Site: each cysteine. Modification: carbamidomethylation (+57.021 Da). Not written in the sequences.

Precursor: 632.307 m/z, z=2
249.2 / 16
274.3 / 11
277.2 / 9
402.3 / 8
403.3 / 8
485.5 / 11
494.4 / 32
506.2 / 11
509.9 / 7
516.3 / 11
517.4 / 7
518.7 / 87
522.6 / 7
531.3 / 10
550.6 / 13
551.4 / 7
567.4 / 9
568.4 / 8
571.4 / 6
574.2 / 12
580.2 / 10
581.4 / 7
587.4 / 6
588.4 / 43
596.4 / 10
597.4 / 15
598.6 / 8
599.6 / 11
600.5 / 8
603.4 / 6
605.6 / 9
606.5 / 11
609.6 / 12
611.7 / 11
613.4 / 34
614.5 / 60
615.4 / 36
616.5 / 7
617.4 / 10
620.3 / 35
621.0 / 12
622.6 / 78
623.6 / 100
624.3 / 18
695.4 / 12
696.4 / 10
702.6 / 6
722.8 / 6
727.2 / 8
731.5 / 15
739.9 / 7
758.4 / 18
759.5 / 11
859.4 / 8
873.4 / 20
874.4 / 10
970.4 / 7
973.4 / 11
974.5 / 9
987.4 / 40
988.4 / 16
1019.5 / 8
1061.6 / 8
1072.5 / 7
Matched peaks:
mz,ion
274.3,y2
402.3,y3
516.3,y4
758.4,y6
873.4,y7
987.4,y8
494.4,y8^2
277.2,b2
506.2,b4
970.4,y8-17
617.4,b5-17
973.4,b8-17
1072.5,b9-17
249.2,a2
1061.6,a9
623.6,prec-18^2
759.5,y6+i
874.4,y7+i
988.4,y8+i
Best candidate: YLNDQNNQVR
Estimated confidence: 0.99
Not ruled out: -
PTMs: none
Calculated monoisotopic mass: 1262.6004 Da
Explained intensity: 33%
Cleavages seen: 6 of 9
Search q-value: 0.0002

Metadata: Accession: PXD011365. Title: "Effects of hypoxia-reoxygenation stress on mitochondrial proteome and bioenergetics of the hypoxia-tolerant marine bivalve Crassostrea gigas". Material from Magallana gigas was analysed. Recorded for this sample: material: gill mitochondria; extract: phosphoprotein-enriched mitochondrial proteins. For digestion, trypsin was used. Fragments were measured at unit resolution, so match them within 0.5 m/z.